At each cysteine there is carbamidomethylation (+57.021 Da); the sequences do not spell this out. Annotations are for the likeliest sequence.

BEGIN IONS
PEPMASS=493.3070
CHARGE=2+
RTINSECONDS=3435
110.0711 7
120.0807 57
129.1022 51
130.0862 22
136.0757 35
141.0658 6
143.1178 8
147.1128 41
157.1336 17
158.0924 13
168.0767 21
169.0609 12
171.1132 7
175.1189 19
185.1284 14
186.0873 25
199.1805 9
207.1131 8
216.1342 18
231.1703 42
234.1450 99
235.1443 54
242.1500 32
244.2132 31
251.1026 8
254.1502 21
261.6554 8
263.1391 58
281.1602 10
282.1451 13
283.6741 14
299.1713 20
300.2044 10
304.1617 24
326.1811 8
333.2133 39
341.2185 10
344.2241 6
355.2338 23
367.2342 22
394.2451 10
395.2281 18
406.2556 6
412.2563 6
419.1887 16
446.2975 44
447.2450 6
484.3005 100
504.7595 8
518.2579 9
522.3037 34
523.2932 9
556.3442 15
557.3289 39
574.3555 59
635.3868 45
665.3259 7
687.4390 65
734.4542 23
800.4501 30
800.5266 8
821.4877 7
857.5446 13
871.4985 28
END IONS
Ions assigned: prec-H2O++ at 484.30, y2 at 234.15, y6 at 687.44, y5 at 574.36, y1-H2O at 129.10, b6-H2O at 635.39, y4 at 446.30, y1 at 147.11, y3 at 333.21, y5-NH3 at 557.33, b5-H2O at 522.30, int(IQ) at 242.15, b2 at 186.09, b7-H2O at 734.45, int(IIQ) at 355.23, y1-NH3 at 130.09, b2-H2O at 168.08, b3 at 299.17, y2-H2O at 216.13, b4-NH3 at 395.23, y5-H2O at 556.34, b3-NH3 at 282.15, a2 at 158.09, y8 at 857.54, b2-NH3 at 169.06, b4-H2O at 394.25, int(QLV) at 341.22, b3-H2O at 281.16, y7 at 800.53, int(GI-CO) at 143.12, int(GI) at 171.11, b8-H2O at 821.49, b4 at 412.26, y6++ at 344.22
Best candidate: QGIIQLVSK (99%)
PTMs: none; Formula: C44H80N12O13; Calculated monoisotopic mass: 984.5968 Da; Bonds covered: 8 of 8; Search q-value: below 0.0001; Protein: Protein transport protein SEC23 (EHI_175480, A0A8U0WPJ2); Position in protein: 442-450; Order not shown by the fragments: none

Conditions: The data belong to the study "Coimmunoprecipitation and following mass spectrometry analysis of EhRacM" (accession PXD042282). In terms of species, the sample is from Entamoeba histolytica HM-1:IMSS. Digestion protease: trypsin. Instrument | Orbitrap Fusion Lumos.